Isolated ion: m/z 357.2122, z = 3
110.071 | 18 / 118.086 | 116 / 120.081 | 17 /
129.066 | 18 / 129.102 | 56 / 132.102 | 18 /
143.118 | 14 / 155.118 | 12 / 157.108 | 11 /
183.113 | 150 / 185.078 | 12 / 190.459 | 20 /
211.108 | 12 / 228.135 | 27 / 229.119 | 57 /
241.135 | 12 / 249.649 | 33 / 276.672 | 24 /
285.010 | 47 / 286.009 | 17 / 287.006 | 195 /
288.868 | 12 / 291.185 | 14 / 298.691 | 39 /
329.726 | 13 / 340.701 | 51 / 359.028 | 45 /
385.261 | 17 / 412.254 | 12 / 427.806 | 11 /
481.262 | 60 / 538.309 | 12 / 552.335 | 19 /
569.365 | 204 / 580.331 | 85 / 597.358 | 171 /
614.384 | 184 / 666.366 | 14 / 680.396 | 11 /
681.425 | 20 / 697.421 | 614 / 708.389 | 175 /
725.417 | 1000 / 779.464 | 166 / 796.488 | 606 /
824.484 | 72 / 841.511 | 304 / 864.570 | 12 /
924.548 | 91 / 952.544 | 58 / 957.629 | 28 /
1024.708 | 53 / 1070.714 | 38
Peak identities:
  118.086 y1
  157.108 b2++
  249.649 b4++
  597.358 b5
  725.417 b6
  824.484 b7
  952.544 b8
  228.135 y2-H2O
  229.119 y2-NH3
  481.262 b4-NH3
  241.135 b4-NH3++
  580.331 b5-NH3
  708.389 b6-NH3
  569.365 a5
  697.421 a6
  796.488 a7
  924.548 a8
Peptide candidates:
- RRQGVQVQV (prob. 99%)
Mods: none; Calculated mass: 1068.6152 Da; Explained intensity: 67%; Cleavages seen: 6 of 8; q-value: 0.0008; Protein match: Fatty acid synthase (FASN, P49327); Neutral mass: 1068.615 Da; Stretches of unproven order: Q3-G4

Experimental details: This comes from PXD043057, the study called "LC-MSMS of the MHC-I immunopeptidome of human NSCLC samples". Sample source (organism): Homo sapiens. The sample: material: lung tumor tissue; clinical group: non-small cell lung carcinoma; extract: MHC class I immunoprecipitation (W6/32), eluted peptides. Protease treatment was omitted before the peptides were measured. The experiment used orbitrap as its mass spectrometer.